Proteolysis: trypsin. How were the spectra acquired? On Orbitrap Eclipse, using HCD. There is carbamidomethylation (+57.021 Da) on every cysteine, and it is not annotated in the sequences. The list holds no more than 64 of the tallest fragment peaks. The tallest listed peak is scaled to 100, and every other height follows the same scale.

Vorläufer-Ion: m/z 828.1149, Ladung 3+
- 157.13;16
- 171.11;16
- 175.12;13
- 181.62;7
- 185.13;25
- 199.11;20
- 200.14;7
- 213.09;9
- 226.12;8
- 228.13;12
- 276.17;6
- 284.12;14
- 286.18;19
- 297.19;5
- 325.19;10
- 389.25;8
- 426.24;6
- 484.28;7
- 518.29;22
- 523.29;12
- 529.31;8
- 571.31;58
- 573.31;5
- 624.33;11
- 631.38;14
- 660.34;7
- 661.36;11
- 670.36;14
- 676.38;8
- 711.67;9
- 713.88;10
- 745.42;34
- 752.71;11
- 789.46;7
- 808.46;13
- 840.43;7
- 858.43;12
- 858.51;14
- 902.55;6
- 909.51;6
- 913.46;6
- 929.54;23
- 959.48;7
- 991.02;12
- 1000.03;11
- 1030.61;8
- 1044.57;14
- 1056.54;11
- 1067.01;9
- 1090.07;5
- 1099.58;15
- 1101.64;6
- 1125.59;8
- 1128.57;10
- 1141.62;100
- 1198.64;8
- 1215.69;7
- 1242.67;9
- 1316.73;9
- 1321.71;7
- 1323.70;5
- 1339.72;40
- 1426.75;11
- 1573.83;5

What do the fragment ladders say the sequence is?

The precursor sits at m/z 828.1149 with charge 3+, so the neutral mass is 2481.323 Da.

Reading the y ions from the C-terminus, with water plus a proton (19.018) as the start:
y1 175.12: +156.10 = R
y2 276.17: +101.05 = T
y3 389.25: +113.08 = L/I
y4 518.29: +129.04 = E
y5 631.38: +113.09 = L/I
y6 745.42: +114.04 = N
y7 858.51: +113.09 = L/I
y8 929.54: +71.03 = A
y9 1044.57: +115.03 = D
y10 1141.62: +97.05 = P
y11 1242.67: +101.05 = T
y12 1339.72: +97.05 = P
y13 1426.75: +87.03 = S
y14 1573.83: +147.08 = F
From the final y ion to the full peptide (MH+): 908.50 = a gap (residues unknown)

The b series goes from the N-terminus, and its starting value is a proton (1.007):
b2 185.13: +184.12 = possibly A + L/I
b3 286.18: +101.05 = T
b5 484.28: +198.10 = possibly P + T
b ion 808.46: +324.18 = a gap (residues unknown)
b ion 909.51: +101.05 = T

What the steps support is <gap 184.12>T<gap 198.10><gap 324.18>TFSPTPDALNLELTR; they leave the rest open. L is written for L/I.

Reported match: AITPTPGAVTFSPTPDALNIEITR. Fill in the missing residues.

184.12: AI, 184.121 by calculation
198.10: PT, 198.100 by calculation
324.18: PGAV, 324.180 by calculation
Whole peptide: calculated 2481.312 Da, measured 2481.323.

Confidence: near certain, 99%
Annotated peaks:
* 175.12 = y(1)+ +R
* 276.17 = y(2)+ +T
* 389.25 = y(3)+ +I
* 518.29 = y(4)+ +E
* 631.38 = y(5)+ +I
* 745.42 = y(6)+ +N
* 858.51 = y(7)+ +L
* 929.54 = y(8)+ +A
* 1044.57 = y(9)+ +D
* 1141.62 = y(10)+ +P
* 571.31 = y(10)++
* 1242.67 = y(11)+ +T
* 1339.72 = y(12)+ +P
* 670.36 = y(12)++
* 1426.75 = y(13)+ +S
* 713.88 = y(13)++
* 1573.83 = y(14)+ +F
* 1000.03 = y(19)++
* 185.13 = b(2)+ +AI
* 286.18 = b(3)+ +T
* 484.28 = b(5)+ +PT
* 808.46 = b(9)+
* 909.51 = b(10)+ +T
* 1321.71 = y(12)-H2O+
* 661.36 = y(12)-H2O++
* 991.02 = y(19)-H2O++
* 1090.07 = y(21)-H2O++
* 1125.59 = b(12)-H2O+
* 1323.70 = b(14)-H2O+
* 157.13 = a(2)+
* 171.11 = int(AV)
* 199.11 = int(TP)
* 213.09 = int(PD)
* 226.12 = int(PGA)
* 284.12 = int(PDA)
* 325.19 = int(PGAV)
* 426.24 = int(PGAVT)
* 523.29 = int(PTPGAV)
* 573.31 = int(PGAVTF)
* 624.33 = int(PDALNI)
Another precursor seems to contribute: GGLLTNAQLLFGPTVR (2+), giving b(3)+ 228.13, y(5)+ 529.31, y(6)+ 676.38, y(7)+ 789.46, y(8)+ 902.55, y(9)+ 1030.61, y(10)+ 1101.64, y(11)+ 1215.69, y(12)+ 1316.73